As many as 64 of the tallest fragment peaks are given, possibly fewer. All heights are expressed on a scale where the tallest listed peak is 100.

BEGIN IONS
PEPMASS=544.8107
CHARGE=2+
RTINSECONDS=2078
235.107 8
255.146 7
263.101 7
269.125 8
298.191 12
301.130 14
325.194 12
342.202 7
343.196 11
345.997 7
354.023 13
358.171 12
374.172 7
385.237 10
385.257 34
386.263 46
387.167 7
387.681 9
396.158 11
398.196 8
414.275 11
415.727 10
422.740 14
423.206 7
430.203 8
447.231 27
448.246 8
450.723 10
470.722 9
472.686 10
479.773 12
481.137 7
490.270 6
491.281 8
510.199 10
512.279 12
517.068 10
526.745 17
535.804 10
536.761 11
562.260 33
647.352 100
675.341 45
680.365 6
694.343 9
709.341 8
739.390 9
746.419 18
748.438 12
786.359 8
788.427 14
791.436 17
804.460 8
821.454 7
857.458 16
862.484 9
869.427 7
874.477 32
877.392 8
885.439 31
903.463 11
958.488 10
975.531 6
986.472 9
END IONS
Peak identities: 385.257 [y3], 647.352 [y5], 746.419 [y6], 874.477 [y7], 975.531 [y8], 343.196 [b3], 857.458 [y7-NH3], 958.488 [y8-NH3], 535.804 [parent-H2O++]
Likeliest peptide: LTQVFDPIR 0.99
Modified residues: none
Elemental formula: C50H81N13O14
Protein match: Sec-independent protein translocase protein TatB (tatB, Q57DM4)
Species: Brucella abortus
Probably mixed in: WNILDTGNR (2+, m/z 544.78): 301.130 [b2], 447.231 [y4], 562.260 [y5], 675.341 [y6], 788.427 [y7]

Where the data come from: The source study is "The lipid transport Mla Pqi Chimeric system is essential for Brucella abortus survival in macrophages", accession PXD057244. Species sampled: Brucella abortus. The study characterises Mpc, a lipid transport complex with homology to the Mla and Pqi systems, in Brucella abortus, looking at its roles in envelope stress tolerance, macrophage survival and outer membrane vesicle lipid composition. This proteomics dataset is a Strep-tag pull-down of MpcA from a strain carrying chromosomal MpcA-StrepTag, used to identify its interaction partners. Conditions of this sample: material: cell lysate; extract: Strep-tag affinity pull-down of MpcA (MagStrep XT beads). Protease for the digest: trypsin. MS instrument: timsTOF Pro.